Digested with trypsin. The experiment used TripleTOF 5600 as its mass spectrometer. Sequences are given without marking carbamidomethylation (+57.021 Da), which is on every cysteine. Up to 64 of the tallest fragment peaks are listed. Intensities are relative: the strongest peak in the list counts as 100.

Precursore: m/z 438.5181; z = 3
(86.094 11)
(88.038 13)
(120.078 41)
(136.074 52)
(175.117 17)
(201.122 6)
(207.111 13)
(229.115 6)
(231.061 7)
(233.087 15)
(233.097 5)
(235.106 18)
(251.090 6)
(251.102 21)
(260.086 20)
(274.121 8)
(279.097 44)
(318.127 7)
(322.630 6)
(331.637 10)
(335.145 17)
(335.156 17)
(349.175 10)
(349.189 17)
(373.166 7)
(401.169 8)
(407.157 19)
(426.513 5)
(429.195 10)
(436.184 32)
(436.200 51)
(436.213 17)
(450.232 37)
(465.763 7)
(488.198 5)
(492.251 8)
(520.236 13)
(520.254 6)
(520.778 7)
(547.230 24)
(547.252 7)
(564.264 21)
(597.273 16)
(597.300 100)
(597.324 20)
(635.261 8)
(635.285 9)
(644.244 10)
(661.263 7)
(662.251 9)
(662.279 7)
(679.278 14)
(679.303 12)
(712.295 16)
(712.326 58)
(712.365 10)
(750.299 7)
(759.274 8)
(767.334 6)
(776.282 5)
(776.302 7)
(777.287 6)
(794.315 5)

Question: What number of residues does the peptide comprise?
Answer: Residue count: 11.

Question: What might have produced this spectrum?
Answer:
1. FSGDLDDQTCR (0.99)

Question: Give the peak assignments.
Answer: 436.20 [y3], 120.08 [imm(F)], 547.23 [y4-17], 564.26 [y4], 260.09 [SGD internal], 407.16 [b4], 235.11 [b2], 175.12 [y1], 335.15 [y2], 679.28 [y5], 88.04 [imm(D)], 207.11 [a2], 520.24 [b5], 86.09 [imm(L/I)], 331.64 [y5-17^2], 662.25 [y5-17], 274.12 [b3-18], 635.26 [b6], 750.30 [b7], 776.30 [y6-18], 318.13 [y2-17], 661.26 [y5-18], 777.29 [y6-17], 794.32 [y6]